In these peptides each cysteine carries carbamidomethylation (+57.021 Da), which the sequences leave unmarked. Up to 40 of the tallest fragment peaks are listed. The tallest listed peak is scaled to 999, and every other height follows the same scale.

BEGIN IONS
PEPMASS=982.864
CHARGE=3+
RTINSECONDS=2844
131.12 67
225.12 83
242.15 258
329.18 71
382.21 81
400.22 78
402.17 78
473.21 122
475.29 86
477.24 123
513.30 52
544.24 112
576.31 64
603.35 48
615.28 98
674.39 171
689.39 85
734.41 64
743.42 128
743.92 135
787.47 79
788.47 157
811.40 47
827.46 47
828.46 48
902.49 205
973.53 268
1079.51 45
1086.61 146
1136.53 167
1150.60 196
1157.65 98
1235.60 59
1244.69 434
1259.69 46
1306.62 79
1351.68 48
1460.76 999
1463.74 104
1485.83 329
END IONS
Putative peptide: [Acetyl]-DVVYRGDMLLEKIQSALADIAQSQLK [strong, 90%]
Molecular formula: C129H216N34O42S; Theoretical neutral mass: 2945.5532 Da; Matched intensity: 42%; Bonds covered: 10 of 25; Protein's organism: Homo sapiens; Measured neutral mass: 2945.570 Da; Order not shown by the fragments: D1-K12, I13-Q14, S23-K26
Identified fragments: 475.29 = y4, 603.35 = y5, 674.39 = y6, 787.47 = y7, 902.49 = y8, 973.53 = y9, 1086.61 = y10, 1157.65 = y11, 1244.69 = y12, 1485.83 = y14, 743.42 = y14^2, 329.18 = y6-17^2, 734.41 = y14-18^2, 400.22 = int(IQSA), 743.92 = y14^2 13C

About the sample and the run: In terms of species, the sample is from Homo sapiens. Fragment ions were generated by HCD.